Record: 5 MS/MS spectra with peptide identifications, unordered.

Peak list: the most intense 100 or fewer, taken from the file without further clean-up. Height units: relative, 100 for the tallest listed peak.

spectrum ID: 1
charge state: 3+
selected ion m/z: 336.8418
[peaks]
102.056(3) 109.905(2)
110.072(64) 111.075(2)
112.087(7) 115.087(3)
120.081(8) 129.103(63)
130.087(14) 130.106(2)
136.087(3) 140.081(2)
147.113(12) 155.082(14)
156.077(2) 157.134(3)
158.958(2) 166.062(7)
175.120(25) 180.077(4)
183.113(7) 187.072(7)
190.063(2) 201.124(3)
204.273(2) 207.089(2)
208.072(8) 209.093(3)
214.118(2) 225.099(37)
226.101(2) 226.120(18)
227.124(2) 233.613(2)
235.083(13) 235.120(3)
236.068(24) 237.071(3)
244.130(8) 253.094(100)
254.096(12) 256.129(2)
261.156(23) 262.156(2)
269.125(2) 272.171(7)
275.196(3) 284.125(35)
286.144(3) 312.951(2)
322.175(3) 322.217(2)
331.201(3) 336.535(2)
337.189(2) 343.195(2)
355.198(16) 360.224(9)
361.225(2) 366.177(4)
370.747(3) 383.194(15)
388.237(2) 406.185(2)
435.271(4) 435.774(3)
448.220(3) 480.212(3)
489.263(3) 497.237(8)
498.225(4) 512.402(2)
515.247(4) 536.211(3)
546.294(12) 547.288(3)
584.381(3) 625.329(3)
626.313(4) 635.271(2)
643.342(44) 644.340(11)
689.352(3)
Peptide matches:
#1 IDHPGEVNK (prob. 0.99)
Chemical formula: C43H69N13O15 | Order not shown by the fragments: D2-H3
Annotated peaks: 102.056 (immonium E), 110.072 (immonium H), 111.075 (immonium H+i), 129.103 (y1-H2O), 130.087 (y1-NH3), 130.106 (y1-H2O+i), 147.113 (y1), 201.124 (a2), 244.130 (y2-NH3), 261.156 (y2), 284.125 (internal PGE), 322.175 (y6²⁺), 343.195 (y3-NH3), 360.224 (y3), 361.225 (y3+i), 366.177 (b3), 383.194 (internal PGEV), 448.220 (y8²⁺), 489.263 (y4), 497.237 (internal PGEVN), 546.294 (y5), 625.329 (y6-H2O), 626.313 (y6-NH3), 643.342 (y6), 644.340 (y6+i)

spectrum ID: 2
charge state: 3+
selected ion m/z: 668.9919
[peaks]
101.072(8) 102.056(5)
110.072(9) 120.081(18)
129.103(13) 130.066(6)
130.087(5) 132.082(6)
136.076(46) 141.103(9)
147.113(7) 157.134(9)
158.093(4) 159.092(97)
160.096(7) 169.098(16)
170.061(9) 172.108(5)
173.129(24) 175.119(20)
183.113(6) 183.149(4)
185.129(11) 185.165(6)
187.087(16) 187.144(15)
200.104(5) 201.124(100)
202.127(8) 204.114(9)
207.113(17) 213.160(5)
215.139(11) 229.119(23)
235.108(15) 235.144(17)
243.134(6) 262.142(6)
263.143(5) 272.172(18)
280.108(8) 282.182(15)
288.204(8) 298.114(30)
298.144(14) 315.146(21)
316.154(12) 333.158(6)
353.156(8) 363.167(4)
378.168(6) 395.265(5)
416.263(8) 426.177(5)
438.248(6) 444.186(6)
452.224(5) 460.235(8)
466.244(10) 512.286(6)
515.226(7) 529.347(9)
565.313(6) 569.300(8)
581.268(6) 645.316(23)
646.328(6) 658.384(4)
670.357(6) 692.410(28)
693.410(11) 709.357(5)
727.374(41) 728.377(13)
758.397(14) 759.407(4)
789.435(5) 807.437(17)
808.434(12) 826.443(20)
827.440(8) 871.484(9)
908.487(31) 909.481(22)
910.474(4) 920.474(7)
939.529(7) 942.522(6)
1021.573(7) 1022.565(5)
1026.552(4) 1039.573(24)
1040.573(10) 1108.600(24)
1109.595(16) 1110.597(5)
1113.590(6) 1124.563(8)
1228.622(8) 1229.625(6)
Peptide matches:
#1 (ac)-SWQAYVDSSLVGTGHIDK (prob. 0.99)
Chemical formula: C89H133N23O30 | Order not shown by the fragments: S1-Q3, Y5-V6, G12-T13, H15-I16
Annotated peaks: 101.072 (immonium Q), 102.056 (a1), 110.072 (immonium H), 129.103 (y1-H2O), 130.087 (y1-NH3), 136.076 (immonium Y), 147.113 (y1), 159.092 (immonium W), 160.096 (immonium W+i), 262.142 (y2), 298.114 (b2-H2O), 353.156 (internal GTGH), 363.167 (internal QAY), 378.168 (internal YVD), 426.177 (b3-H2O), 444.186 (b3), 512.286 (y4), 515.226 (b4), 569.300 (y5), 709.357 (y7-H2O), 727.374 (y7), 728.377 (y7+i), 826.443 (y8), 827.440 (y8+i), 939.529 (y9), 1026.552 (y10), 1113.590 (y11), 1228.622 (y12), 1229.625 (y12+i)

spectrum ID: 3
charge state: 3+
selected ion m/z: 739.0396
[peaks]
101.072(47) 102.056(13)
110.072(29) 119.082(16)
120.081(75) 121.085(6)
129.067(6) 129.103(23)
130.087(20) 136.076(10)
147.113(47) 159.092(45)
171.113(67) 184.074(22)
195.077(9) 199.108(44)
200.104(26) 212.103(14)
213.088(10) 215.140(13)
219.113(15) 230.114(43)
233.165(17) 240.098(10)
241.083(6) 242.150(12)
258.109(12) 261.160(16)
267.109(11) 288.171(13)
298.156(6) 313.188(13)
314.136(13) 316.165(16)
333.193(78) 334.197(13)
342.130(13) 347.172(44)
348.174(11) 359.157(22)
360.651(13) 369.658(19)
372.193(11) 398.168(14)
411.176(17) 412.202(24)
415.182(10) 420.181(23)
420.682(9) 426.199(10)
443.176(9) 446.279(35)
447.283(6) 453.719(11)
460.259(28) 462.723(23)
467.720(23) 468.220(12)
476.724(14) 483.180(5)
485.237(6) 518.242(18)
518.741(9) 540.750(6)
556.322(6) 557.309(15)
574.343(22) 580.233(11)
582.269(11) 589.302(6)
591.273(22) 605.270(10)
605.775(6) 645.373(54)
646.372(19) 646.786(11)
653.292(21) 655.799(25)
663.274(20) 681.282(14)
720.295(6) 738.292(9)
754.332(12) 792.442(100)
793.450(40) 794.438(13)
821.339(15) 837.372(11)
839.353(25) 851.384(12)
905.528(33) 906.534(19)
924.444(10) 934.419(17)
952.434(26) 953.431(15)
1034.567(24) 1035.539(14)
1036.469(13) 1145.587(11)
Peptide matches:
#1 TPTDEHTGITQEIFAQLWK (prob. 0.99)
Chemical formula: C100H151N25O32 | Order not shown by the fragments: T1-P2, T3-D4, E5-H6, T7-G8, T10-Q11
Annotated peaks: 101.072 (immonium Q), 102.056 (immonium E), 110.072 (immonium H), 120.081 (immonium F), 121.085 (immonium F+i), 129.103 (y1-H2O), 130.087 (y1-NH3), 147.113 (y1), 159.092 (immonium W), 171.113 (a2), 199.108 (b2), 200.104 (internal AQ), 212.103 (internal TQ-H2O), 215.140 (internal IT), 219.113 (internal FA), 230.114 (internal TQ), 233.165 (internal IF-CO), 240.098 (internal QE-H2O), 242.150 (internal QL), 258.109 (internal QE), 261.160 (internal IF), 267.109 (internal EH), 313.188 (internal AQL), 314.136 (internal PTD), 316.165 (y2-NH3), 333.193 (y2), 334.197 (y2+i), 347.172 (internal FAQ), 348.174 (internal FAQ+i), 359.157 (internal TQE), 411.176 (b8-H2O²⁺), 415.182 (b4), 420.181 (b8²⁺), 420.682 (b8²⁺+i), 443.176 (internal PTDE), 446.279 (y3), 447.283 (y3+i), 460.259 (internal IFAQ), 467.720 (b9-H2O²⁺), 468.220 (b9-H2O²⁺+i), 476.724 (b9²⁺), 518.242 (b10-H2O²⁺), 518.741 (b10-H2O²⁺+i), 556.322 (y4-H2O), 557.309 (y4-NH3), 574.343 (y4), 580.233 (internal PTDEH), 582.269 (b11-H2O²⁺), 591.273 (b11²⁺), 645.373 (y5), 646.372 (y5+i), 646.786 (b12-H2O²⁺), 653.292 (a6), 655.799 (b12²⁺), 663.274 (b6-H2O), 681.282 (b6), 792.442 (y6), 793.450 (y6+i), 821.339 (b8-H2O), 839.353 (b8), 905.528 (y7), 906.534 (y7+i), 924.444 (a9), 934.419 (b9-H2O), 952.434 (b9), 953.431 (b9+i), 1034.567 (y8), 1145.587 (y9-NH3)

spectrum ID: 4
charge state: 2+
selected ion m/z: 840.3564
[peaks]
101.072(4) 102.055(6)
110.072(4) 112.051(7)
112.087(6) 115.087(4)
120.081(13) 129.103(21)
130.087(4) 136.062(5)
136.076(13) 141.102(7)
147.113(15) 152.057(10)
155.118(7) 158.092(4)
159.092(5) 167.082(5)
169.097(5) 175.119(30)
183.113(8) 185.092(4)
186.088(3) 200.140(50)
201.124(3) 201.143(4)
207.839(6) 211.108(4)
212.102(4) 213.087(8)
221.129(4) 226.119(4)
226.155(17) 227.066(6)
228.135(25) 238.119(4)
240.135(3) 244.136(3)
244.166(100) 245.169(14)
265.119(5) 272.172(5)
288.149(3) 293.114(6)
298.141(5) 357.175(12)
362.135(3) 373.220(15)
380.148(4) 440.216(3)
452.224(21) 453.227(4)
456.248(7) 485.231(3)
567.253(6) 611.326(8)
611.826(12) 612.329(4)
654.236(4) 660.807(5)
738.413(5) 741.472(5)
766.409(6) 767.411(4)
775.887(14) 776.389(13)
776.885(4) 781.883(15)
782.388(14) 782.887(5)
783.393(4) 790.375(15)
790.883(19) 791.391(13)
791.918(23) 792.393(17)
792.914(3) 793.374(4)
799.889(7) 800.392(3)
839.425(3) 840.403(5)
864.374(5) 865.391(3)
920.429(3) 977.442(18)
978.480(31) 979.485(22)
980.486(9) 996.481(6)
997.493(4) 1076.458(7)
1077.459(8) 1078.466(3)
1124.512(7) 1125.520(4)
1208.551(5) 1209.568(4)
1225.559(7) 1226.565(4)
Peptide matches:
#1 NIETFGQGS(ph)VDGGYR (prob. 0.99)
Chemical formula: C68H103N20O28P | Order not shown by the fragments: N1-I2, T4-Q7, G8-V10, G12-Y14
Annotated peaks: 101.072 (immonium Q), 102.055 (immonium E), 112.087 (immonium R-NH3), 120.081 (immonium F), 136.076 (immonium Y), 158.092 (y1-NH3), 175.119 (y1), 200.140 (a2), 201.143 (a2+i), 211.108 (b2-NH3), 228.135 (b2), 357.175 (b3), 440.216 (b4-H2O), 452.224 (y4), 453.227 (y4+i), 567.253 (y5), 790.375 (b7), 920.429 (y9-H3PO4), 977.442 (y10-H3PO4), 1124.512 (y11-H3PO4), 1125.520 (y11-H3PO4+i), 1225.559 (y12-H3PO4), 1226.565 (y12-H3PO4+i)

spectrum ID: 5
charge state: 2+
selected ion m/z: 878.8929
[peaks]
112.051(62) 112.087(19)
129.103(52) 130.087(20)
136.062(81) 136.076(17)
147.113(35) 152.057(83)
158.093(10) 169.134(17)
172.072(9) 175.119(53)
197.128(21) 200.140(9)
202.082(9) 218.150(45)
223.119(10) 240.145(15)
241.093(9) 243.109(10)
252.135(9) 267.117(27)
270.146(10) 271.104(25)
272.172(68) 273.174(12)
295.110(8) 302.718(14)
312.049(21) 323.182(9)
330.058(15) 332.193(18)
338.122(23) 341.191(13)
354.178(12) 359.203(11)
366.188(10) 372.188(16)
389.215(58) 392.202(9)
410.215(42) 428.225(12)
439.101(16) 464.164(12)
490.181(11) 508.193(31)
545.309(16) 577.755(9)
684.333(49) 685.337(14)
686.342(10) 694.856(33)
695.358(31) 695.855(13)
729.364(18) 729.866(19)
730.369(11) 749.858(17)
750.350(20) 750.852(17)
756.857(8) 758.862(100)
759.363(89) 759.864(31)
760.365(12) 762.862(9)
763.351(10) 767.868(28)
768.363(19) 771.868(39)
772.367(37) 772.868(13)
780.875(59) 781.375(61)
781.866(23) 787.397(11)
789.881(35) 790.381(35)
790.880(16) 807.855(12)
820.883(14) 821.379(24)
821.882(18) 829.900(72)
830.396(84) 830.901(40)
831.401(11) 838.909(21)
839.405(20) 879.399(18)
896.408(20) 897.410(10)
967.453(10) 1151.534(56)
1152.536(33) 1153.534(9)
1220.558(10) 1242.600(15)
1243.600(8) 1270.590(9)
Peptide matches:
#1 SNS(ph)PSRFNGGQGVGNAK (prob. 0.98)
Chemical formula: C68H110N25O28P | Order not shown by the fragments: S1-N2, P4-Q11, G12-V13
Annotated peaks: 112.087 (immonium R-NH3), 129.103 (y1-H2O), 130.087 (y1-NH3), 147.113 (y1), 200.140 (y2-H2O), 202.082 (b2), 218.150 (y2), 271.104 (b3-H3PO4), 332.193 (y3), 372.188 (y4-NH3), 389.215 (y4), 545.309 (y6), 694.856 (y14²⁺), 695.358 (y14²⁺+i), 695.855 (y14²⁺+2i), 729.364 (y15-H3PO4²⁺), 729.866 (y15-H3PO4²⁺+i), 730.369 (y15-H3PO4²⁺+2i), 756.857 (b16-H3PO4²⁺), 829.900 (parent-H3PO4²⁺), 830.396 (parent-H3PO4²⁺+i), 830.901 (parent-H3PO4²⁺+2i), 831.401 (parent-H3PO4²⁺+3i), 1270.590 (b13-H3PO4)

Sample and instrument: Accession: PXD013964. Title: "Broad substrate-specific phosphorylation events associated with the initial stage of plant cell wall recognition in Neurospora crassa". The biological source of the sample is Neurospora crassa. enzyme=trypsin. Instrument of acquisition: Q Exactive.